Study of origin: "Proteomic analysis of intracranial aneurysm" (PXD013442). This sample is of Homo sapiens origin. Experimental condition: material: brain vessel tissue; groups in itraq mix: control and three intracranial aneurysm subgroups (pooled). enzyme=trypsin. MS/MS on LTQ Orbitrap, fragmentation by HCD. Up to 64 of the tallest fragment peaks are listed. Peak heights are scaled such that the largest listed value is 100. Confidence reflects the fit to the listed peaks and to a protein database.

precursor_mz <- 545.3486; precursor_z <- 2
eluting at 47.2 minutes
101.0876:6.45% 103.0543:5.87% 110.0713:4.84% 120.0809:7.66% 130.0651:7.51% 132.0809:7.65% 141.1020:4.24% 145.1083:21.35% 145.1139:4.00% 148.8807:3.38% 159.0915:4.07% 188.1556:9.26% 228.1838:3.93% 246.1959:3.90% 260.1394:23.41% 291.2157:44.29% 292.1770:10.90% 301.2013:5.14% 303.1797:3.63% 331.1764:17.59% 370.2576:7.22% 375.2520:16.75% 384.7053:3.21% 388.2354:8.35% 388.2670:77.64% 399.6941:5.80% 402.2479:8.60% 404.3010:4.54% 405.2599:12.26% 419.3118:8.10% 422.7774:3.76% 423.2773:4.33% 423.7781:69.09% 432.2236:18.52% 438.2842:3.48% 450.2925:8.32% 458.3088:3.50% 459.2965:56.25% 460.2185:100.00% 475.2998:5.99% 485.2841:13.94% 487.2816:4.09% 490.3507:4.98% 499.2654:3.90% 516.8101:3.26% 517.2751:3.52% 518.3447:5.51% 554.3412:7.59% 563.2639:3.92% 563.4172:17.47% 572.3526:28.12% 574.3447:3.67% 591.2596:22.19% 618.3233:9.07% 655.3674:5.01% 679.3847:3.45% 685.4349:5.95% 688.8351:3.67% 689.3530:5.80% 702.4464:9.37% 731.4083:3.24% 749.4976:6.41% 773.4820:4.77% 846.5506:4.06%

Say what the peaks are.
120.0809 imm. F, 145.1083 whole tag, 291.2157 y1, 292.1770 b1, 370.2576 y2-H2O, 388.2670 y2, 405.2599 b2, 475.2998 y3, 490.3507 a3, 518.3447 b3, 554.3412 y4-H2O, 572.3526 y4, 685.4349 y5

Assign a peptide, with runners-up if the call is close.
(+144.10)-FIIPSPK(+144.10), probability 99%

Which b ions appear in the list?
b1, b2 and b3.